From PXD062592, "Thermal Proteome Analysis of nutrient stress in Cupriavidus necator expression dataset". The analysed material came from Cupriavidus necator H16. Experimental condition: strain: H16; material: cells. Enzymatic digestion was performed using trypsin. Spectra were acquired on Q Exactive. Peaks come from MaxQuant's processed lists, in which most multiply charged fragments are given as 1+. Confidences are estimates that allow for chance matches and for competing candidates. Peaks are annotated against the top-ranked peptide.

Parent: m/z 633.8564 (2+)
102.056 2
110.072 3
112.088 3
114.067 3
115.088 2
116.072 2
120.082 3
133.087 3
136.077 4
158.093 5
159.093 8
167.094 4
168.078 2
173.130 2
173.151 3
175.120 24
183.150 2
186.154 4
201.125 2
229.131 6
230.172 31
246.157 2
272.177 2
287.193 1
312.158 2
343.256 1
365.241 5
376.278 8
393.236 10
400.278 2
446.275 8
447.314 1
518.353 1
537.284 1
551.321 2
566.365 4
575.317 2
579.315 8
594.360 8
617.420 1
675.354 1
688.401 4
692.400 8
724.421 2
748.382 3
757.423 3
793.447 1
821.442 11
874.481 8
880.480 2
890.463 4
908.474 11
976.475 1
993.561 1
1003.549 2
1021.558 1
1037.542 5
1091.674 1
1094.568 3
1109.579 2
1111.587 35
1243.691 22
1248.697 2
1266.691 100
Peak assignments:
mz,ion
175.120,y1 +R
246.157,y2 +A
446.275,y4 +SI
575.317,y5 +E
688.401,y6 +L
874.481,y7 +W
393.236,b1 +(+229.16)-Y
579.315,b2 +W
692.400,b3 +L
821.442,b4 +E
908.474,b5 +S
1021.558,b6 +I
158.093,y1-NH3
229.131,y2-NH3
890.463,b5-H2O
1003.549,b6-H2O
365.241,a1
551.321,a2
793.447,a4
880.480,a5
993.561,a6
102.056,immonium E
112.088,immonium R-NH3
136.077,immonium Y
159.093,immonium W
230.172,tag ion
Proposed sequence: (+229.16)-YWLESIAR 0.99
Formula: C57[13C]4H92N13[15N]O15
Error: +0.9 ppm
Matched intensity: 41%
Backbone bonds with an ion: 7 of 7
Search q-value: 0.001
From protein: Glutamine--fructose-6-phosphate aminotransferase [isomerizing] (glmS, Q0KF06)
Organism: Cupriavidus necator
Stretches of unproven order: none